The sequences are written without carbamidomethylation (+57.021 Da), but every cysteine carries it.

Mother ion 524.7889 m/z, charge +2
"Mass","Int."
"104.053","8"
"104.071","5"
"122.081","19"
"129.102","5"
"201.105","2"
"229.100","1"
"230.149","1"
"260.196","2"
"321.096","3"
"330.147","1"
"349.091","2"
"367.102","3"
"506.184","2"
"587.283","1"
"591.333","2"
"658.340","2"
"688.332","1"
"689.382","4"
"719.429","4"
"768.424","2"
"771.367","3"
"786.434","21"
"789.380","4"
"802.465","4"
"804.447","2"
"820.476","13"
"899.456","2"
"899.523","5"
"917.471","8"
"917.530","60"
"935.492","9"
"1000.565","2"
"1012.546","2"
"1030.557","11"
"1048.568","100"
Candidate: MPTKETTKL
Match confidence: 99%
Modifications: none
Elemental formula: C45H81N11O15S
Precursor error: -0.2 ppm
Explained intensity: 71%
Cleavages seen: 8 of 8
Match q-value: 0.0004
Protein: Mitotic checkpoint serine/threonine-protein kinase BUB1 beta (BUB1B, O60566)
Position in protein: 472-480
Species: Homo sapiens
Neutral mass: 1047.563 Da
Explained peaks: 260.20 y2, 591.33 y5, 719.43 y6, 820.48 y7, 917.53 y8, 229.10 b2, 330.15 b3, 587.28 b5, 688.33 b6, 789.38 b7, 917.47 b8, 802.47 y7-H2O, 899.52 y8-H2O, 771.37 b7-H2O, 899.46 b8-H2O, 201.11 a2, 1048.57 p, 658.34 int. PTKETT, 104.05 imm(M)

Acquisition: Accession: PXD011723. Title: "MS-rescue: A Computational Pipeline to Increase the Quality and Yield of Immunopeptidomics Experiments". The sample analysed here came from Homo sapiens. Sample details: strain: Jurkat; material: cells; health: T-cell acute lymphoblastic leukemia; treatment: lysis with sodium deoxycholate; dose: 0.25% (w/v); extract: HLA class I immunoprecipitation (W6/32); fraction: pooled odd fractions. Undigested sample; no protease applied. The peptides were measured on Orbitrap Fusion Lumos.